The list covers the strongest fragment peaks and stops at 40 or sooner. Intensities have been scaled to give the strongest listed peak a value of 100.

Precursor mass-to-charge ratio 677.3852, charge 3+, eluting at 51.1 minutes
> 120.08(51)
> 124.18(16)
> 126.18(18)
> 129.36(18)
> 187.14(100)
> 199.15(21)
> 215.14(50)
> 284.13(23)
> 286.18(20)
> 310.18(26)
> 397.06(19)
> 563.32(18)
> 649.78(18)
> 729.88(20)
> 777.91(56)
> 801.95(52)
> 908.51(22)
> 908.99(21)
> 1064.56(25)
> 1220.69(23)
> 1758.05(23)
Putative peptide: TLAAAPDAVAAIIDKALDYK, 90%
Mods: none | Monoisotopic mass: 2029.1096 Da | Bonds covered: 5 of 19 | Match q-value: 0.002 | Protein match: [FeFe] hydrogenase H-cluster radical SAM maturase HydG (C3Y92_05405, A0A4P6HZ97) | Measured neutral mass: 2029.134 Da | Residues whose order the peaks leave open: T1-L2, P6-V9, A10-D18, Y19-K20
Peak identities: y2 310.18 | y11 1220.69 | y15(2+) 801.95 | y18(2+) 908.51 | b2 215.14 | b3 286.18 | a2 187.14 | internal APD 284.13

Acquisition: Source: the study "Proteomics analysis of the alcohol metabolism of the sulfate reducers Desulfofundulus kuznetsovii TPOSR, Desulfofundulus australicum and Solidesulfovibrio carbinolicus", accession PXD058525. For digestion, trypsin was used. How were the spectra acquired? On Orbitrap Exploris 480, using HCD.